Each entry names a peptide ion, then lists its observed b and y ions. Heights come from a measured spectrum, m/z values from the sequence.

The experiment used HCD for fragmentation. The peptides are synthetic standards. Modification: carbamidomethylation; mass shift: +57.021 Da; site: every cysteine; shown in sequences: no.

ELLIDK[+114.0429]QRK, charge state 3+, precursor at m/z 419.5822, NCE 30
147.1128	4 = y1
216.1399	2 = y3++
243.1339	4 = b2
303.2139	3 = y2
337.2088	26 = y4++
394.7223	66 = y5++
413.7371	1 = b6++
431.2725	9 = y3
451.2643	100 = y6++
507.8064	71 = y7++
564.3484	4 = y8++
673.4104	10 = y4
788.4373	35 = y5
901.5214	6 = y6

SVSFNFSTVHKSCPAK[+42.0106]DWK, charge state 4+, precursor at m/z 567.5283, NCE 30
147.1128	20 = y1
187.1077	53 = b2
274.1397	3 = b3
333.1921	60 = y2
393.7109	3 = y6++
448.2191	9 = y3
578.2874	3 = y14+++
581.2897	4 = y9++
616.3017	13 = y15+++
618.3246	9 = y4
649.8192	31 = y10++
665.3245	8 = y16+++
689.3617	11 = y5
694.3351	36 = y17+++
699.3533	9 = y11++
749.8772	21 = y12++
786.4145	35 = y6
793.3932	84 = y13++
866.9274	53 = y14++
923.9489	100 = y15++
946.4451	9 = y7
1033.4772	21 = y8
1161.5721	9 = y9
1298.6310	3 = y10

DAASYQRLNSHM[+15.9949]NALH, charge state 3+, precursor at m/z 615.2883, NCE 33
156.0768	100 = y1
187.0713	77 = b2
258.1085	18 = b3
269.1608	12 = y2
340.1979	4 = y3
345.1405	5 = b4
369.6712	3 = y6++
413.1872	2 = y7++
454.2408	7 = y4
601.2762	7 = y5
604.8013	3 = y10++
622.2944	4 = b11++
668.8306	5 = y11++
695.8121	12 = b12++
738.3351	3 = y6
750.3622	9 = y12++
752.8335	12 = b13++
788.3521	14 = b14++
792.3635	3 = b7
793.8782	21 = y13++
825.3672	2 = y7
829.3968	18 = y14++
844.8941	3 = b15++
905.4476	2 = b8
939.4102	1 = y8
1019.4905	4 = b9
1106.5225	4 = b10
1243.5814	2 = b11

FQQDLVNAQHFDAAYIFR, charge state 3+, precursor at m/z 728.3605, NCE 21
175.1190	2 = y1
276.1343	52 = b2
404.1928	7 = b3
519.2198	6 = b4
570.2853	4 = y9++
591.2885	4 = b10++
598.3348	2 = y4
632.3038	4 = b5
669.8331	6 = y11++
726.8546	22 = y12++
731.3723	4 = b6
740.4090	2 = y6
776.3888	20 = y13++
832.9308	11 = y14++
855.4359	4 = y7
890.4443	35 = y15++
954.4736	100 = y16++
1002.5043	4 = y8
1139.5632	4 = y9

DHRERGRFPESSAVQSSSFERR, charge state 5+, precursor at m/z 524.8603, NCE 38
166.1137	46 = y2++
175.1190	54 = y1
230.6350	4 = y3++
253.0931	5 = b2
304.1692	5 = y4++
331.2201	14 = y2
347.6852	8 = y5++
389.5353	5 = y10+++
391.2012	15 = y6++
418.5460	5 = y11+++
427.5463	7 = b10+++
434.7172	54 = y7++
447.5566	11 = y12+++
454.2339	4 = b7++
485.5676	12 = b12+++
498.7465	100 = y8++
509.2467	35 = b13+++
542.2695	20 = b14+++
548.2807	50 = y9++
576.2945	4 = b9++
583.7993	32 = y10++
584.9557	4 = b15+++
607.3311	3 = y4
627.3153	20 = y11++
642.9771	4 = b17+++
670.8313	35 = y12++
684.3318	5 = b11++
694.3380	4 = b5
727.8478	3 = b12++
763.3664	19 = b13++
781.3951	5 = y6
783.8790	4 = y14++
868.4272	4 = y7

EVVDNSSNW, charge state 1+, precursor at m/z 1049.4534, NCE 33
205.0972	16 = y1
229.1183	100 = b2
319.1401	37 = y2
328.1867	20 = b3
406.1721	9 = y3
443.2137	27 = b4
493.2041	6 = y4
557.2566	17 = b5
607.2471	2 = y5
644.2886	19 = b6
722.2740	2 = y6
731.3206	3 = b7
821.3424	2 = y7
845.3635	2 = b8

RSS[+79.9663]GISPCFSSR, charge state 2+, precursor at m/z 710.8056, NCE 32
175.1190	47 = y1
244.1404	36 = b2
262.1510	9 = y2
349.1830	9 = y3
411.1388	9 = b3
496.2514	9 = y4
581.2443	22 = b5
668.2763	12 = b6
753.3348	63 = y6
840.3669	57 = y7
925.3597	11 = b8
953.4509	13 = y8
1010.4724	100 = y9
1072.4281	8 = b9
1177.4707	9 = y10

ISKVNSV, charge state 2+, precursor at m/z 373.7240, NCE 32
118.0863	26 = y1
201.1234	9 = b2
205.1183	22 = y2
319.1612	11 = y3
418.2296	10 = y4
428.2867	6 = b4
542.3297	5 = b5
546.3246	21 = y5
629.3617	5 = b6
633.3566	100 = y6